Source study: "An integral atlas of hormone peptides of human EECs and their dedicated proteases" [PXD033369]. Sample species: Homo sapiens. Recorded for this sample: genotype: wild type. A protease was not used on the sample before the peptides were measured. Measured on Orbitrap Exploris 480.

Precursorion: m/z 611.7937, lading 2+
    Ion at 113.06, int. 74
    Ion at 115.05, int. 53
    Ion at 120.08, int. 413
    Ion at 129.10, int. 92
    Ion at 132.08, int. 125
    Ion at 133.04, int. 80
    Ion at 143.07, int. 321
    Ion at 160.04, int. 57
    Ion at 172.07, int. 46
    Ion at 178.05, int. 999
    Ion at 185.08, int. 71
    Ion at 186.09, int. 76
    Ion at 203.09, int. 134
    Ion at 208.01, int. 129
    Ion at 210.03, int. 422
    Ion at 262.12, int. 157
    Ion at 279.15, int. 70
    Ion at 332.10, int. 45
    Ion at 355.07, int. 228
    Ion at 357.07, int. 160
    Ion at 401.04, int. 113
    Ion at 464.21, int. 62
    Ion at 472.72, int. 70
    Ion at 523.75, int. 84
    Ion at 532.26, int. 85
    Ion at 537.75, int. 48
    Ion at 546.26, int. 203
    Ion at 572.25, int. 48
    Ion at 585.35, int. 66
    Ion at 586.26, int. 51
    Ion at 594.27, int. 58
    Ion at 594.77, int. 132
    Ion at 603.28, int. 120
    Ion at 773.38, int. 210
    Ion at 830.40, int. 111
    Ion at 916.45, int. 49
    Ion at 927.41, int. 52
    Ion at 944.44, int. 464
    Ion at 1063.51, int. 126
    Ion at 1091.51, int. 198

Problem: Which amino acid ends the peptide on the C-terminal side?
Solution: N, that is, asparagine.

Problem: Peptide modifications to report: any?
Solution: Yes, record carbamidomethylation on C7 and amidation on the C-terminus.

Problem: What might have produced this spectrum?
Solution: GQTRGLC[Carbamidomethyl]GNFN-[Amidated]
Reliability: 0.99

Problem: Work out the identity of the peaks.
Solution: 115.05 y1-NH3, 120.08 imm F, 132.08 y1, 133.04 imm C(cam), 186.09 b2, 262.12 y2-NH3, 279.15 y2, 332.10 int(C[Carbamidomethyl]GN), 464.21 b9-NH3++, 472.72 b9++, 537.75 b10-NH3++, 546.26 b10++, 603.28 precursor-NH3++, 773.38 b7, 830.40 b8, 916.45 a9, 927.41 b9-NH3, 944.44 b9, 1063.51 a10, 1091.51 b10

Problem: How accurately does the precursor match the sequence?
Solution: The m/z should be 611.7909 in theory, so the error is +4.5 ppm.